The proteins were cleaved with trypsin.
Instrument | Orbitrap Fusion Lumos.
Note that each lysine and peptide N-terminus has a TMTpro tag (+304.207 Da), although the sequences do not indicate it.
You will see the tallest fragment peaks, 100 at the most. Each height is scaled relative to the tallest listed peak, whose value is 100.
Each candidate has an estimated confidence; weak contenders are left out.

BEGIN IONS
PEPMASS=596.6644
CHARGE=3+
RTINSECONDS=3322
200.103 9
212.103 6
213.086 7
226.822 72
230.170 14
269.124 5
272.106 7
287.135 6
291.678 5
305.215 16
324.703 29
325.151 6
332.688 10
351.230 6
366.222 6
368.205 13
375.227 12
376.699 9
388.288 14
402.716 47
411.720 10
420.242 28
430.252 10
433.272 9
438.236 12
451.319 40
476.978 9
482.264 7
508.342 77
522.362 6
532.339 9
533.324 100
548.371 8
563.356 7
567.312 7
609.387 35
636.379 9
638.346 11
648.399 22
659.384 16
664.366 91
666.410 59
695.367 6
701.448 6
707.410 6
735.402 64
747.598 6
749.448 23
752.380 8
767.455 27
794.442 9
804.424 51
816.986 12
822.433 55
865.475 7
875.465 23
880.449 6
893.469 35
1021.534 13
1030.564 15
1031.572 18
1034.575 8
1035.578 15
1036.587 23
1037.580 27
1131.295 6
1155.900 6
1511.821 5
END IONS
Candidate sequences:
#1 DLMASAQTGTGK (confidence 99%)
Mods: only the fixed ones
Calculated mass: 1786.9744 Da
Mass error: -1.7 ppm
Explained intensity: 63%
Bond coverage: 11 of 11
Precursor neutral mass: 1786.971 Da
Order taken from the database: none
Peak annotations:
200.103,internal-AQ
269.124,internal-SAQ-H2O
287.135,internal-SAQ
305.215,cleaved tag
324.703,y4-H2O++
375.227,y5-H2O++
420.242,b1
451.319,y1
508.342,y2
533.324,b2
609.387,y3
648.399,y4-H2O
664.366,b3
666.410,y4
707.410,a4
735.402,b4
749.448,y5-H2O
767.455,y5
794.442,a5
804.424,b5-H2O
822.433,b5
865.475,a6
875.465,b6-H2O
893.469,b6
1021.534,b7
1035.578,y8-H2O